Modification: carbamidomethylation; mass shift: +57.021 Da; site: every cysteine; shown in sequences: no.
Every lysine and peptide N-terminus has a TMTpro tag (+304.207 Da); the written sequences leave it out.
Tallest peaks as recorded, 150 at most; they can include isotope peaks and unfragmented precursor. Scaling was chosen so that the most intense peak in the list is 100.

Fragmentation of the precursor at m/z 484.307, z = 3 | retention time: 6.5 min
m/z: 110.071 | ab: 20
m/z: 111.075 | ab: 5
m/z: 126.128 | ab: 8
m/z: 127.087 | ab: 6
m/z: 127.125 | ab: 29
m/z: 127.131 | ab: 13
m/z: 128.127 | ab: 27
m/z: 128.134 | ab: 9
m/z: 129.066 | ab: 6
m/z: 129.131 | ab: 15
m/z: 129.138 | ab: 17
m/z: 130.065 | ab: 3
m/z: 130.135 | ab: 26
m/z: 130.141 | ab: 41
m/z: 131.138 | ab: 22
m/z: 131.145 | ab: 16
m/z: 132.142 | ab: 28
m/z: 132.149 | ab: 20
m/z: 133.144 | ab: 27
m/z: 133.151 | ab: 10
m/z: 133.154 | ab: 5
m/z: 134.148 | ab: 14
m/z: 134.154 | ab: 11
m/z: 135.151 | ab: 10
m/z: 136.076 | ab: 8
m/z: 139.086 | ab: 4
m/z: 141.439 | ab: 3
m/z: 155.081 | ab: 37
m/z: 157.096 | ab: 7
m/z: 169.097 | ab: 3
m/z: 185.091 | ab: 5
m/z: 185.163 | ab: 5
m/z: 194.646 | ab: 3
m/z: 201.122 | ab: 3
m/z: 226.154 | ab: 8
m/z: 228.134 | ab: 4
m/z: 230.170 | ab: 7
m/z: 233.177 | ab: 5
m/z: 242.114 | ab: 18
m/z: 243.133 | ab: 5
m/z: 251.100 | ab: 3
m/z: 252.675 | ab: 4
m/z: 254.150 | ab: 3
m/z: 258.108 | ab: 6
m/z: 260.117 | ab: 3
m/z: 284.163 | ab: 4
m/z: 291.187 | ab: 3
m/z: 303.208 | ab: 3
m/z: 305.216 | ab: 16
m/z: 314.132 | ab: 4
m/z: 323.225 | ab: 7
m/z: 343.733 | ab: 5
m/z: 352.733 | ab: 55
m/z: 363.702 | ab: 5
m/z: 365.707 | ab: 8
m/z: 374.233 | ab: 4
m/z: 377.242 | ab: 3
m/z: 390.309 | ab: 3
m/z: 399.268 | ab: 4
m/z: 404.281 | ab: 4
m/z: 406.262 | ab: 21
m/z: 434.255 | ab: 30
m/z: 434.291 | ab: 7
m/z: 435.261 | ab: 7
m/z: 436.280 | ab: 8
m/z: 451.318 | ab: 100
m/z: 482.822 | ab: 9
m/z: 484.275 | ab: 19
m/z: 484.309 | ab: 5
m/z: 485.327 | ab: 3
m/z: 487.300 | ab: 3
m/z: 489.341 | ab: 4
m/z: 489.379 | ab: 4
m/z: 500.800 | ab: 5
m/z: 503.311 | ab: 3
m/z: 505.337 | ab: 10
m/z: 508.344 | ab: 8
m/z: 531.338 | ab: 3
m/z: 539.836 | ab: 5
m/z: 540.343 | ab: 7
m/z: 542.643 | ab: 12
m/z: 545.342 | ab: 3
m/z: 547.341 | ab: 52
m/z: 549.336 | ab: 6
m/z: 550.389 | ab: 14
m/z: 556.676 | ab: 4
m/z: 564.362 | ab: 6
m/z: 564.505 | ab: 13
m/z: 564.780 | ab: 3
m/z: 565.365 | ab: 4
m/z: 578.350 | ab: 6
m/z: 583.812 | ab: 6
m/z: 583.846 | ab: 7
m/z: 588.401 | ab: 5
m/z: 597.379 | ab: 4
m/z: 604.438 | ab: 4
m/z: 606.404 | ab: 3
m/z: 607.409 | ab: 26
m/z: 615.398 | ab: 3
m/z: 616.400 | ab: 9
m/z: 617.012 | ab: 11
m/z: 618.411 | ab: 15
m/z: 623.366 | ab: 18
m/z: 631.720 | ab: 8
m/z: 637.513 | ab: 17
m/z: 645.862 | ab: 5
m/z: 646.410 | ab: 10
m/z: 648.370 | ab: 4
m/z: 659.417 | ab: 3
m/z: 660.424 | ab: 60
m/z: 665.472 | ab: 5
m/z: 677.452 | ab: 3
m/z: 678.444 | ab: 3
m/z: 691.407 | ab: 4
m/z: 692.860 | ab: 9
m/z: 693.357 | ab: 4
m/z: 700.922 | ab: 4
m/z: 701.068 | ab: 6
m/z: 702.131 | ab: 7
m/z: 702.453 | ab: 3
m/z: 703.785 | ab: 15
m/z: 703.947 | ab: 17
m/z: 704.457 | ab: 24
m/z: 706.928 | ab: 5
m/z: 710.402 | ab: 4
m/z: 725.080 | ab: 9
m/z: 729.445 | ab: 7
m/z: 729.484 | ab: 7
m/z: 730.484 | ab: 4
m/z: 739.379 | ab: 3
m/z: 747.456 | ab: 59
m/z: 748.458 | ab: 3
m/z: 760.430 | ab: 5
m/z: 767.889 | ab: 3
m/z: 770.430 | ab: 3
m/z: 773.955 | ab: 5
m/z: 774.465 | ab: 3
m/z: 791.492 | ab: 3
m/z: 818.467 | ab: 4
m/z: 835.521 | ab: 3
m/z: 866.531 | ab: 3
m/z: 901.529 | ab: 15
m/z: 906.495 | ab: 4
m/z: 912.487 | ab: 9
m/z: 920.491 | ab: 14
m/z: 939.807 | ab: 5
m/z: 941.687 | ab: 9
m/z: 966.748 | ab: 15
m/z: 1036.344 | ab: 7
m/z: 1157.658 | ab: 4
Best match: ELLSPGVK, 0.99
PTMs: only the fixed ones
Chemical formula: C54[13C]14H117N11[15N]4O18
Calculated mass: 1449.9052 Da
Matched intensity: 59%
From protein: Ubiquitin carboxyl-terminal hydrolase 10 (USP10, Q14694)
Observed mass: 1449.899 Da
Residues the ladder does not order: none
Assigned peaks:
  451.318 y1
  660.424 b3
  747.456 b4
  352.733 y4(2+)
  547.341 b2
  130.141 reporter
  155.081 int PG
  434.255 b1
  127.125 reporter
  132.142 reporter
  133.144 reporter
  128.127 reporter
  607.409 y3
  130.135 reporter
  704.457 y4
  131.138 reporter
  406.262 a1
  132.149 reporter
  242.114 int SPG
  129.138 reporter
  305.216 cleaved tag
  131.145 reporter
  901.529 b6
  129.131 reporter
  550.389 y2
  134.148 reporter
  127.131 reporter
  134.154 reporter
  133.151 reporter
  135.151 reporter
  128.134 reporter
  126.128 reporter
  157.096 int GV
  435.261 b1 iso1
  434.291 y1-NH3
  729.445 b4-H2O
  127.087 int PG-CO
  484.309 prec(3+)
  133.154 reporter
  185.091 int SP
  254.150 int PGV
  201.122 int LS
  748.458 b4 iso1
  791.492 y5

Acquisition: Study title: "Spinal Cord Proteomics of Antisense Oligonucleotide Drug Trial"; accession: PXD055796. organism=Homo sapiens. Recorded for this sample: run type: fraction series; material: spinal cord tissue; extract: high-pH reversed-phase peptide fraction; fraction: 06. The proteins underwent trypsin digestion. Instrument: Orbitrap Astral; fragmentation: HCD.